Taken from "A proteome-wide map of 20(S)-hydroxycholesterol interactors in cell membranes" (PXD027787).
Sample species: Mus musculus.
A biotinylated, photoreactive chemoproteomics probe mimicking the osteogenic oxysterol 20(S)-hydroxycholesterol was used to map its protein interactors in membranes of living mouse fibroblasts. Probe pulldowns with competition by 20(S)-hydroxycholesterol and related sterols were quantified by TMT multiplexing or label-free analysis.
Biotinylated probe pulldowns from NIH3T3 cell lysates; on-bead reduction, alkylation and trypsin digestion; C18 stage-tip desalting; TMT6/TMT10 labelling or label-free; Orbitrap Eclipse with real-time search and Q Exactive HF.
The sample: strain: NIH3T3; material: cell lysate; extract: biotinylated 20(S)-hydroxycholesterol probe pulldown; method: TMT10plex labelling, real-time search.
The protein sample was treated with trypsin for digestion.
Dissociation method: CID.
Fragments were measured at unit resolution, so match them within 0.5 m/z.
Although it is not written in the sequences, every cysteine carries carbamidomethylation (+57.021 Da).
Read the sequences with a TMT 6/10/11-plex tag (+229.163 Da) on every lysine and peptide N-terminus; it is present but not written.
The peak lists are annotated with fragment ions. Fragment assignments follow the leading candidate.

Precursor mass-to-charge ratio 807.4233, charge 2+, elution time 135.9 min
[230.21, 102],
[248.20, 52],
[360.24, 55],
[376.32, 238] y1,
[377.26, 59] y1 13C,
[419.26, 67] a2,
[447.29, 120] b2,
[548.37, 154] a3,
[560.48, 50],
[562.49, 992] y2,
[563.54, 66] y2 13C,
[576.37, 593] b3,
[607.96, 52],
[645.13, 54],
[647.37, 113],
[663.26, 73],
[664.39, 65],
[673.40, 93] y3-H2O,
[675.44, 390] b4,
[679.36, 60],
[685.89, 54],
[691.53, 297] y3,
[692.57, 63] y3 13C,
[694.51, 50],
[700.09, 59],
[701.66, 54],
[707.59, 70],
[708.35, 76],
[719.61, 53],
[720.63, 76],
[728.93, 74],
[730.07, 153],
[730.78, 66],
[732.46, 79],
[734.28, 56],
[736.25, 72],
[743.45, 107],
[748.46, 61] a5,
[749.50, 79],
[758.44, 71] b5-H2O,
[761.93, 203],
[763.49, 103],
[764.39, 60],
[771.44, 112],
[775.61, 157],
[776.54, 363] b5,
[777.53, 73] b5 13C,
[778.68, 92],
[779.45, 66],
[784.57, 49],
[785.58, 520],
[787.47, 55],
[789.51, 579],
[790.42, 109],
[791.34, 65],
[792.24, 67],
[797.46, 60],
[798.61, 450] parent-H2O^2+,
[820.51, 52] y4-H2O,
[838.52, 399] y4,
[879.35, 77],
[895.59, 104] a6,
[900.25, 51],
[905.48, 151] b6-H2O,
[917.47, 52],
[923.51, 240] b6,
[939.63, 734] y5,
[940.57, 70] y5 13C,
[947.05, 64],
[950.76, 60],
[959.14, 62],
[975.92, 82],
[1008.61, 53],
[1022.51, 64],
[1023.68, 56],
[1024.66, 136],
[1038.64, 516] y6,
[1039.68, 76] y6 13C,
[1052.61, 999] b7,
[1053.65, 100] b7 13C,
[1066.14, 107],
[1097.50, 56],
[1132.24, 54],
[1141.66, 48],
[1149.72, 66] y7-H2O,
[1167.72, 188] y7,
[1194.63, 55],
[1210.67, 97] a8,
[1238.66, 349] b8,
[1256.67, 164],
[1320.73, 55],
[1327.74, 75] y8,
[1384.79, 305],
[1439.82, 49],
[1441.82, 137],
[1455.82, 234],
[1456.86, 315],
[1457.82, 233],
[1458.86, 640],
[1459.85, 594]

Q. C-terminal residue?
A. Lysine (K).

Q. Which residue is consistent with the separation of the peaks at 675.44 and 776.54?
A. A gap of 101.10 fits threonine (T), residue mass 101.05.

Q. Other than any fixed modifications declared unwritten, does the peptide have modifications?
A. The answer is no.

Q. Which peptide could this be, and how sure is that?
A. GCEVTFEWK (0.99)

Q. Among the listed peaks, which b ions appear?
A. b2, b3, b4, b5, b6, b7 and b8.

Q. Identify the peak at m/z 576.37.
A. The peak at m/z 576.37 is b3: the first 3 residues (GCE), charge 1+.

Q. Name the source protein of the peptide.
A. Cation-independent mannose-6-phosphate receptor (Igf2r, Q07113), residues 1967 to 1975.